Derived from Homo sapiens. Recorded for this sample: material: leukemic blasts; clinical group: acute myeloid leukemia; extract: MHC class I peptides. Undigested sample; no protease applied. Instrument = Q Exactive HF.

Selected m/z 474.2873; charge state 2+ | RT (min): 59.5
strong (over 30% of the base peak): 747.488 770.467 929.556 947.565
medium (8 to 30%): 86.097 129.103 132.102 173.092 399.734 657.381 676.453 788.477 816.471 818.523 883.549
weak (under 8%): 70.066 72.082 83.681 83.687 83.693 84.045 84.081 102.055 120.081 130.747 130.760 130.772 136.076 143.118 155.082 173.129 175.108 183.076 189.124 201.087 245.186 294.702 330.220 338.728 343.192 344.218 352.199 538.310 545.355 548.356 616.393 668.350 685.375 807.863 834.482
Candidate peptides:
1) EAAKRFIL (prob. 0.99)
PTMs: none
Molecular formula: C44H74N12O11
Theoretical neutral mass: 946.5600 Da
Error: +0.0 ppm
Bond coverage: 6 of 7
Assigned peaks: 84.045 -> Imm-E-H2O; 84.081 -> Imm-K-NH3; 86.097 -> Imm-L/I; 102.055 -> a(1); 120.081 -> Imm-F; 132.102 -> y(1); 173.092 -> a(2); 183.076 -> b(2)-H2O; 201.087 -> b(2); 245.186 -> y(2); 330.220 -> y(5)-NH3²⁺; 338.728 -> y(5)²⁺; 343.192 -> b(6)-H2O²⁺; 352.199 -> b(6)²⁺; 399.734 -> b(7)-H2O²⁺; 538.310 -> b(5)-H2O; 545.355 -> internal KRFI; 548.356 -> y(4); 676.453 -> y(5); 685.375 -> b(6)-H2O; 747.488 -> y(6); 788.477 -> a(7); 816.471 -> b(7); 818.523 -> y(7); 947.565 -> precursor